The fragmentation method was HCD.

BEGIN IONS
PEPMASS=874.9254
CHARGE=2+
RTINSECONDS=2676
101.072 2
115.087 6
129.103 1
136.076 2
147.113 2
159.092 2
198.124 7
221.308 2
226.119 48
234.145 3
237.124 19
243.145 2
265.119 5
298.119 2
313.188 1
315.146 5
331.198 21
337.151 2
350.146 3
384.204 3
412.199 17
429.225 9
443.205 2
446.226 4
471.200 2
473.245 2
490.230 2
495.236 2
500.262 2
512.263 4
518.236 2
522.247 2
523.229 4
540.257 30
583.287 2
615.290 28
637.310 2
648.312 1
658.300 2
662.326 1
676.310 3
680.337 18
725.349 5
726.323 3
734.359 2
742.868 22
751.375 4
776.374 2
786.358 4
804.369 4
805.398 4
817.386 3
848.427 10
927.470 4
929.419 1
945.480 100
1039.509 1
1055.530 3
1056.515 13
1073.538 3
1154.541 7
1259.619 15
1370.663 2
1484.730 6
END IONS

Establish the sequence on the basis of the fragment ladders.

The precursor at m/z 874.9254 with charge 2+ has a neutral mass of 1747.836 Da.

y ladder from the C-terminus, baseline water + proton = 19.018:
y1 147.113: +128.095 = K
y2 234.145: +87.032 = S
y3 331.198: +97.053 = P
y4 446.226: +115.028 = D
y5 583.287: +137.061 = H
y6 680.337: +97.050 = P
y7 751.375: +71.038 = A
y8 848.427: +97.052 = P
y9 945.480: +97.053 = P
y10 1073.538: +128.058 = Q
y11 1259.619: +186.081 = W
y13 1484.730: +225.111 = a gap, perhaps P + Q
Spacing between the final y ion and MH+: 264.11 = a gap, perhaps T + Y

For the b series, read from the N-terminus and start from a proton (1.007):
b2 265.119: +264.112 = a gap, perhaps T + Y
b4 490.230: +225.111 = a gap, perhaps P + Q
b5 676.310: +186.080 = W
b6 804.369: +128.059 = Q

Result: <264.112><225.111>WQPPAPHDPSK, incomplete where a mass is shown.

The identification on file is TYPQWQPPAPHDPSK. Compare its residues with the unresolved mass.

TY accounts for the 264.112 gap (calc. 264.111).
PQ accounts for the 225.111 gap (calc. 225.111).
The peptide's calculated mass is 1747.832 Da.

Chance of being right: 0.99
Matched peaks:
- y9, 945.480
- internal PQ, 226.119
- internal PQWQ, 540.257
- internal PPAPHD, 615.290
- y13^2, 742.868
- y3, 331.198
- a2, 237.124
- y6, 680.337
- internal PQW, 412.199
- y11, 1259.619
- y10-NH3, 1056.515
- y8, 848.427
- internal PQ-CO, 198.124
- y13, 1484.730
- internal QW, 315.146
- b2, 265.119
- y9-H2O, 927.470
- b6, 804.369
- y4, 446.226
- b6-H2O, 786.358
- y7, 751.375
- y10-H2O, 1055.530
- y10, 1073.538
- internal PHD, 350.146
- b5, 676.310
- y2, 234.145
- immonium Q, 101.072
- y9^2, 473.245
- b5-H2O, 658.300
- internal PQWQPP, 734.359
- immonium W, 159.092
- b4, 490.230
- y12-NH3, 1370.663
- internal QWQ, 443.205
- internal PAPHD, 518.236
- y1, 147.113
- immonium Y, 136.076
- internal PPAPH, 500.262
- internal PQWQP, 637.310
- y5, 583.287
- a6, 776.374
- y6-H2O, 662.326
- a5, 648.312
- y3-H2O, 313.188
- y1-H2O, 129.103